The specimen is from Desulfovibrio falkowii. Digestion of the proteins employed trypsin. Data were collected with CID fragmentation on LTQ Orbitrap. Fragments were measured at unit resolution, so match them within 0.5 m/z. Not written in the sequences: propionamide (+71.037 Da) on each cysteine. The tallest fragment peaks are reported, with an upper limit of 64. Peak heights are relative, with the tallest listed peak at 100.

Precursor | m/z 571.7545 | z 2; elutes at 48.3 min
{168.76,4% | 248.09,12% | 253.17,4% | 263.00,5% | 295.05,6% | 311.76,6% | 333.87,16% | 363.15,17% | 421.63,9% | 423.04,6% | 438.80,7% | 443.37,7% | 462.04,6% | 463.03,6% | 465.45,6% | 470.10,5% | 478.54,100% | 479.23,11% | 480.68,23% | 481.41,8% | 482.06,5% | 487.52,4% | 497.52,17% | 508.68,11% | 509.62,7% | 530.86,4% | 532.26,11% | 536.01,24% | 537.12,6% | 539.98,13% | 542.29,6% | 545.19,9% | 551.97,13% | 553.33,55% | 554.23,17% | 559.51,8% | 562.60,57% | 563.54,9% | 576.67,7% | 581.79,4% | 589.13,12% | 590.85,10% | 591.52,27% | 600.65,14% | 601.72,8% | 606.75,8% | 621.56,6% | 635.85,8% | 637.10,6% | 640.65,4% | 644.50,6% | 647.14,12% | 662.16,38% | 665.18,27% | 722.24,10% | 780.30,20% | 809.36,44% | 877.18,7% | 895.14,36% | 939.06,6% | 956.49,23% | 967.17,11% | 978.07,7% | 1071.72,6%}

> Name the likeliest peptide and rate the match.
ADFM[Oxidation]ALDDTK (0.99)

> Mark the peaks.
478.54: y8 2+
562.60: parent-H2O 2+
809.36: y7
662.16: y6
895.14: b8
665.18: b6
956.49: y8
780.30: b7
363.15: y3
333.87: b3
551.97: b5
248.09: y2
647.14: b6-H2O
877.18: b8-H2O
463.03: b4-H2O

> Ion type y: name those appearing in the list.
y2, y3, y6, y7 and y8.

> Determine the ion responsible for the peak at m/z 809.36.
m/z 809.36 = y7; the last 7 residues (MALDDTK), charge 1+.

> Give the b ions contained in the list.
b3, b5, b6, b7 and b8.